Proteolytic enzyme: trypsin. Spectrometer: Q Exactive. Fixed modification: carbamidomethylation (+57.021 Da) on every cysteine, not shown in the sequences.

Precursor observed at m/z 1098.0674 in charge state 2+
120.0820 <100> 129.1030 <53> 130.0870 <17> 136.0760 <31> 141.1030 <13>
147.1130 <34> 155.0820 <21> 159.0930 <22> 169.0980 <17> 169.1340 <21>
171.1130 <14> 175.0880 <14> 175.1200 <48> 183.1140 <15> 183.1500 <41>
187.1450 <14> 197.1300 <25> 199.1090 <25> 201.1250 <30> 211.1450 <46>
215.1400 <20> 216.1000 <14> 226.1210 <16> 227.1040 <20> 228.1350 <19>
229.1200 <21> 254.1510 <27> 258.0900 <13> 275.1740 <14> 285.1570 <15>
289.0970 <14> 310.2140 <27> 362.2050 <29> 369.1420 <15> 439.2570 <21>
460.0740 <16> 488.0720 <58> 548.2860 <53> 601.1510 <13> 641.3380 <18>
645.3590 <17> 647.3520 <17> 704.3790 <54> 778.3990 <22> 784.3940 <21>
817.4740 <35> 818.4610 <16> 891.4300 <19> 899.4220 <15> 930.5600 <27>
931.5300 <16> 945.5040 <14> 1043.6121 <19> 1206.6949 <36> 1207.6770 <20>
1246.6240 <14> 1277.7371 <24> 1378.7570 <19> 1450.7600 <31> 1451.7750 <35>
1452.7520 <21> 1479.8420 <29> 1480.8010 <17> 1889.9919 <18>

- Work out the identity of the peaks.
  y1	147.11
y2	275.17
y3	362.21
y4	548.29
y5	647.35
y6	704.38
y7	817.47
y8	930.56
y9	1043.61
y10	1206.69
y11	1277.74
y12	1378.76
y13	1479.84
y1-H2O	129.10
y1-NH3	130.09
imm. Y	136.08
imm. W	159.09

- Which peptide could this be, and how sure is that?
  #1 SDVDGELTTAYLLLGVWSQK, probability 0.99

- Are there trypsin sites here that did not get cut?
  Zero.